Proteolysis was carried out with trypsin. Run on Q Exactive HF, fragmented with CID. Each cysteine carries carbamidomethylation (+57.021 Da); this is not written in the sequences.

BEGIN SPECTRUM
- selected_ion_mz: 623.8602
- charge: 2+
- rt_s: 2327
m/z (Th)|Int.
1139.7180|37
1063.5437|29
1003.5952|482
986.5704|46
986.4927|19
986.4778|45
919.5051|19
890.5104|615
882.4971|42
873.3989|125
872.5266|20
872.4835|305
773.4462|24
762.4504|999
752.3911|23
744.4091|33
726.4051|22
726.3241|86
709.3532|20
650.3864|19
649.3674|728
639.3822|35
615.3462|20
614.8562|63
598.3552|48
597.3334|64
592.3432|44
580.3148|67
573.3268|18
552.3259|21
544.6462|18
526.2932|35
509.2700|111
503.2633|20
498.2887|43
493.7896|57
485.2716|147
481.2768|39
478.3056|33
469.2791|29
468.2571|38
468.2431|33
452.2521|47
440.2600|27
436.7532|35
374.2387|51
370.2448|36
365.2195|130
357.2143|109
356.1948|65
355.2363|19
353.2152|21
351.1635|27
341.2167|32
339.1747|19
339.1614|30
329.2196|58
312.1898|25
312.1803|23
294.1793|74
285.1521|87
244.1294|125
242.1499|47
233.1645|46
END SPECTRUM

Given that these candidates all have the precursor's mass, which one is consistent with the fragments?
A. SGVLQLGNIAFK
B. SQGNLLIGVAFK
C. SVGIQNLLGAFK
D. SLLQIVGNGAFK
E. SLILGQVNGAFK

Option A. Matched b and y ions by option: 13 for A, 5 for B, 9 for C, 3 for D and 3 for E.

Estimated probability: 99%
Fragment ions:
294.1793	y2
365.2195	y3
478.3056	y4
592.3432	y5
649.3674	y6
762.4504	y7
890.5104	y8
1003.5952	y9
244.1294	b3
357.2143	b4
485.2716	b5
598.3552	b6
882.4971	b9
986.5704	y9-NH3
493.7896	y9-NH3++
468.2431	b5-NH3
752.3911	b8-NH3
329.2196	a4
614.8562	parent-H2O++
615.3462	parent-NH3++
242.1499	internal LQ
341.2167	internal VLQ
355.2363	internal LQL
356.1948	internal GNIA